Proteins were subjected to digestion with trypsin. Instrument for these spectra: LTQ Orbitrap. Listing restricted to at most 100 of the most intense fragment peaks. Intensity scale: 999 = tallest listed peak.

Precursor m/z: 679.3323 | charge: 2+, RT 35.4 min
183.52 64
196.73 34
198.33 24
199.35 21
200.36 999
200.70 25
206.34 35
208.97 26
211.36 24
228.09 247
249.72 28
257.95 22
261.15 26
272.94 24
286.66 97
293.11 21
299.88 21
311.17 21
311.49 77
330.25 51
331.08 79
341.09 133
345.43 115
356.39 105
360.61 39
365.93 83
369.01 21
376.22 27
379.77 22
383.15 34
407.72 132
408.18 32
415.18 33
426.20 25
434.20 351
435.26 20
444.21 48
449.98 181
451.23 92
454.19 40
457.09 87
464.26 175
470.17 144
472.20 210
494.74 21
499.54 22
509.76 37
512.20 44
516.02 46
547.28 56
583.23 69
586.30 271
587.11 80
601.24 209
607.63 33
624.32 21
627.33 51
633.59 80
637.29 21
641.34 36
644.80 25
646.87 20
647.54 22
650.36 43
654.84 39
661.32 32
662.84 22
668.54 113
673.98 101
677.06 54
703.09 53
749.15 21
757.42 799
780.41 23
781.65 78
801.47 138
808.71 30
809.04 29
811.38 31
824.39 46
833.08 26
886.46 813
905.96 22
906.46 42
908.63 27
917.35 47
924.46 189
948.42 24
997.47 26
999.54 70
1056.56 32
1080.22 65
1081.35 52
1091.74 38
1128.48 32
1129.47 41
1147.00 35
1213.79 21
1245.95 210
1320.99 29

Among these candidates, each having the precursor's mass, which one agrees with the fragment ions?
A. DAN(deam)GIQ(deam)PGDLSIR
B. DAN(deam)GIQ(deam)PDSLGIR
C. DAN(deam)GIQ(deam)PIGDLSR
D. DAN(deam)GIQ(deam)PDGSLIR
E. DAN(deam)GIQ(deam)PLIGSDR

E
The b and y ion matches total 7 for A, 7 for B, 9 for C, 7 for D and 11 for E.

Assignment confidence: 0.99
Ion assignments: internal N(deam)GIQ(deam) (415.18), y4 (434.20), a5 (444.21), b5-H2O (454.19), b5 (472.20), y5 (547.28), b6-H2O (583.23), y11^2 (586.30), b6 (601.24), y7 (757.42), b8 (811.38), y8 (886.46), b9-H2O (906.46), b9 (924.46), y9 (999.54), y10 (1056.56)